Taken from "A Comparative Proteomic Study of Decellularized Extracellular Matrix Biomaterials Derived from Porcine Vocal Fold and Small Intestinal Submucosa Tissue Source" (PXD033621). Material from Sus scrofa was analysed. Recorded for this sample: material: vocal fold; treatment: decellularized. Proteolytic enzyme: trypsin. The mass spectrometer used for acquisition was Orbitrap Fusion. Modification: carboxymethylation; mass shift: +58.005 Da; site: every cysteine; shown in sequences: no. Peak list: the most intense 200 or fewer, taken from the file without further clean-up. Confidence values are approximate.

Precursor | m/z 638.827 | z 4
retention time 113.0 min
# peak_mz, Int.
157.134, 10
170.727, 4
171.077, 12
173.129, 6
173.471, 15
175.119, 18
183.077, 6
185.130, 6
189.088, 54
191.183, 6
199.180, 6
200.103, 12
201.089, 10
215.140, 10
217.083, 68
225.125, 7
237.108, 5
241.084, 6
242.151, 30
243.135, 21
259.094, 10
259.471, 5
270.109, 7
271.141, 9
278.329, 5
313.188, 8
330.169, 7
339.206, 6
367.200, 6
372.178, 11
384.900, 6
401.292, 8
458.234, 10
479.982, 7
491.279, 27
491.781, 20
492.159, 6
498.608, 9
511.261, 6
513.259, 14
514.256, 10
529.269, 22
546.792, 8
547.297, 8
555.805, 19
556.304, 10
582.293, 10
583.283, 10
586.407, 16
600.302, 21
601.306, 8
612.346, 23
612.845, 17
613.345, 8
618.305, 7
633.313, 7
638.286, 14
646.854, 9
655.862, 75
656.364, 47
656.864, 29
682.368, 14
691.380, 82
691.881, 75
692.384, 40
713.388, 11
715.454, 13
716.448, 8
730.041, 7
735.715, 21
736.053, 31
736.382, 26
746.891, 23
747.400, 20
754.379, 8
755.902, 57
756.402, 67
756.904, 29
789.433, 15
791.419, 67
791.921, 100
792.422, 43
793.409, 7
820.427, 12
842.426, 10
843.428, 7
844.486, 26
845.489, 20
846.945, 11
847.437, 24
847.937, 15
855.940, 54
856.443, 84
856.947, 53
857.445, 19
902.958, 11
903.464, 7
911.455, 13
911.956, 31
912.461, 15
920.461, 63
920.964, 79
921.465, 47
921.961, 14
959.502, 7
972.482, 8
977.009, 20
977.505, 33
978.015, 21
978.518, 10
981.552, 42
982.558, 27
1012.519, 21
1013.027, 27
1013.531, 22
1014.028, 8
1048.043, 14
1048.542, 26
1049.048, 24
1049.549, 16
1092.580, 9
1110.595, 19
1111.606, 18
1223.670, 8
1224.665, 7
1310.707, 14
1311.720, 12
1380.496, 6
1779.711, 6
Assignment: SEIQAALEEAEASLEHEEGKILR (50%); SELQAALEEAEASLEHEEGKILR (50%)
Precursor neutral mass: 2551.279 Da
Marked peaks (best match):
157.134	internal-AL-CO
175.119	y1
183.077	internal-EA-H2O
185.130	internal-AL
189.088	a2
200.103	internal-QA
201.089	internal-EA
215.140	internal-EI-CO
217.083	b2
225.125	internal-EI-H2O
241.084	internal-EE-H2O
242.151	internal-IQ
243.135	internal-EI
259.094	internal-EE
271.141	internal-QAA
313.188	internal-IQA
330.169	b3
372.178	internal-LEE
401.292	y3
458.234	b4
491.279	y8^2
491.781	y8^2 isotope
511.261	b5-H2O
529.269	b5
546.792	y9-H2O^2
547.297	y9-NH3^2
555.805	y9^2
556.304	y9^2 isotope
582.293	b6-H2O
583.283	b6-NH3
586.407	y5
600.302	b6
601.306	b6 isotope
612.346	y10^2
612.845	y10^2 isotope
613.345	y10^2 2nd isotope
646.854	y11-H2O^2
655.862	y11^2
656.364	y11^2 isotope
656.864	y11^2 2nd isotope
682.368	y12-H2O^2
691.380	y12^2
691.881	y12^2 isotope
692.384	y12^2 2nd isotope
713.388	b7
715.454	y6
746.891	y13-H2O^2
755.902	y13^2
756.402	y13^2 isotope
756.904	y13^2 2nd isotope
791.419	y14^2
791.921	y14^2 isotope
792.422	y14^2 2nd isotope
793.409	b22^3
842.426	b8
843.428	b8 isotope
844.486	y7
845.489	y7 isotope
846.945	y15-H2O^2
847.437	y15-NH3^2
847.937	y15-NH3^2 isotope
855.940	y15^2
856.443	y15^2 isotope
856.947	y15^2 2nd isotope
857.445	y15^2 3rd isotope
911.455	y16-H2O^2
911.956	y16-NH3^2
912.461	y16-NH3^2 isotope
920.461	y16^2
920.964	y16^2 isotope
921.465	y16^2 2nd isotope
921.961	y16^2 3rd isotope
977.009	y17^2
977.505	y17^2 isotope
978.015	y17^2 2nd isotope
978.518	y17^2 3rd isotope
981.552	y8
982.558	y8 isotope
1012.519	y18^2
1013.027	y18^2 isotope
1013.531	y18^2 2nd isotope
1014.028	y18^2 3rd isotope
1048.043	y19^2
1048.542	y19^2 isotope
1049.048	y19^2 2nd isotope
1049.549	y19^2 3rd isotope
1092.580	y9-H2O
1110.595	y9
1111.606	y9 isotope
1223.670	y10
1224.665	y10 isotope
1310.707	y11
1311.720	y11 isotope